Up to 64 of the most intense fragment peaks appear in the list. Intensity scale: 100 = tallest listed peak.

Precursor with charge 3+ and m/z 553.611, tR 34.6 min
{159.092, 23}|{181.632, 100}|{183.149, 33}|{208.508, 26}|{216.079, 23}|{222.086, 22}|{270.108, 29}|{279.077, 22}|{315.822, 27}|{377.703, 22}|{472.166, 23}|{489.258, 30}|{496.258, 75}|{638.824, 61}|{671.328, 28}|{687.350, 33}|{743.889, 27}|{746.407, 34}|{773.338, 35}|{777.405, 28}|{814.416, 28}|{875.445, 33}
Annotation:
489.258,y4+
746.407,y6+ +AK(cm)
875.445,y7+ +E
638.824,y11++
743.889,y13++ +PL
496.258,y13+++
270.108,b3+ +DGP
ID: DGPLSTNVEAK(cm)LNDK (0.35); else something else (0.65)

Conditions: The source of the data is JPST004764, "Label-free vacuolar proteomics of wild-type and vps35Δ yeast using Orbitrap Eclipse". The sample was prepared from Saccharomyces cerevisiae. The sample: strain: BY4741; material: isolated vacuoles; genotype: vps35 deletion; time: stationary phase. Digestion was done with trypsin. How were the spectra acquired? On Orbitrap Eclipse, using HCD.